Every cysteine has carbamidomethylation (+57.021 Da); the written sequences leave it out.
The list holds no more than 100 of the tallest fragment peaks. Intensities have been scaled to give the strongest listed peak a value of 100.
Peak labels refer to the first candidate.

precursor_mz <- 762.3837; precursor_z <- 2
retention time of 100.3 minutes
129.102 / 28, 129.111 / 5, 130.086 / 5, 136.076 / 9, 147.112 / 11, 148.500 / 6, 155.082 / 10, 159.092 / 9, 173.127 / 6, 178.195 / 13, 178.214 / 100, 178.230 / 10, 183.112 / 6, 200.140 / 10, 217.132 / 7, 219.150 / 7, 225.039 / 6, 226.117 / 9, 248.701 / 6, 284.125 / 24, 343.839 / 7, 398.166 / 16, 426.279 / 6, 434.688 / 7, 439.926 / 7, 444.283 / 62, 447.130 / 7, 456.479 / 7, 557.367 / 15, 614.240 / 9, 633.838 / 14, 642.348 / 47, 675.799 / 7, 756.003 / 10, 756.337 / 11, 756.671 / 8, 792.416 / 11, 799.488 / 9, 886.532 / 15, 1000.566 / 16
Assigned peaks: [(147.112, "y1"), (444.283, "y4"), (557.367, "y5"), (799.488, "y7"), (886.532, "y8"), (1000.566, "y9"), (642.348, "y12++"), (129.102, "y1-H2O"), (130.086, "y1-NH3"), (426.279, "y4-H2O"), (633.838, "y12-NH3++"), (284.125, "int EPG"), (398.166, "int PGEN"), (614.240, "int PGENSE")]
Best candidate: (-17.03)-QEPGENSEILPSLK [99%]
PTMs: cyclisation to pyroglutamate on the N-terminus
Theoretical neutral mass: 1522.7515 Da
Error: +0.9 ppm
Cleavages seen: 7 of 13
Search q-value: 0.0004
Taxon: Macaca mulatta
Residues whose order the peaks leave open: Q1-E2, P3-E5, E8-I9, P11-L13

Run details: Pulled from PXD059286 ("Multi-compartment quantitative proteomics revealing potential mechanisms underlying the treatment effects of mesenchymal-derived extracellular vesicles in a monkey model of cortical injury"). Taxonomy: Macaca mulatta. Enzyme: trypsin. The instrument was Orbitrap Fusion Lumos, and the fragmentation method was HCD.